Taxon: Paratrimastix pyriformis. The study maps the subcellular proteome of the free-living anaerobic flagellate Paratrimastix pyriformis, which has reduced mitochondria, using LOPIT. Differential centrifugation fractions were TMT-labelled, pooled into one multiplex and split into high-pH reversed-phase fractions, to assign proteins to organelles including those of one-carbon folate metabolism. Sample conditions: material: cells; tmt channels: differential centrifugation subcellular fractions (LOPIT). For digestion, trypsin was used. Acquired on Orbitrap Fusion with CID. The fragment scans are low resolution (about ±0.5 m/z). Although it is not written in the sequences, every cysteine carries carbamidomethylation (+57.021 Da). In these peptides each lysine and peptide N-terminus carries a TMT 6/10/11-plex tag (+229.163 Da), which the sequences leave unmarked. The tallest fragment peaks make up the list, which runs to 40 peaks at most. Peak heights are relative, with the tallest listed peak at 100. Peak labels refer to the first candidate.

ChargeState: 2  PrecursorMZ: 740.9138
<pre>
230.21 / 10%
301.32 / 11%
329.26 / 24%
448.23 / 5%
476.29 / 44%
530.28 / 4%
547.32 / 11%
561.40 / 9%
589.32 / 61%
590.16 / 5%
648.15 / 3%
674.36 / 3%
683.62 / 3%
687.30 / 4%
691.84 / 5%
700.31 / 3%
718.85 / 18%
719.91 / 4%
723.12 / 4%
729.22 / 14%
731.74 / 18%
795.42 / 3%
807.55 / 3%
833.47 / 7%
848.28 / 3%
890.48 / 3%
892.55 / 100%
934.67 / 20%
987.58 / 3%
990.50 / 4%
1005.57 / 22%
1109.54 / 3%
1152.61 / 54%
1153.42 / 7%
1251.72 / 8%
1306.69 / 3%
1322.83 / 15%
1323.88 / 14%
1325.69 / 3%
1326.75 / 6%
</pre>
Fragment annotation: y5 (547.32) | y7 (795.42) | y8 (892.55) | y9 (1005.57) | y10 (1152.61) | b1 (329.26) | b2 (476.29) | b3 (589.32) | b5 (833.47) | b6 (934.67) | b10 (1306.69) | y5-NH3 (530.28) | y9-H2O (987.58) | a1 (301.32) | a2 (448.23) | a3 (561.40) | p-H2O^2 (731.74) | b3 13C (590.16) | y10 13C (1153.42)
Possible identities:
#1 VFLPFTPSMGR	almost certain
Modifications: only the fixed ones; Molecular formula: C67[13C]4H110N15[15N]O16S; Theoretical neutral mass: 1479.8111 Da; Precursor mass error: +1.3 ppm; Bonds covered: 7 of 10; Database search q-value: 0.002; Source protein: Cell division cycle protein 123 (PAPYR_4889, A0ABQ8UIP7); Protein positions: 29-39; Species: Paratrimastix pyriformis; Peptide ends: one end was not made by the enzyme; Order not shown by the fragments: P7-G10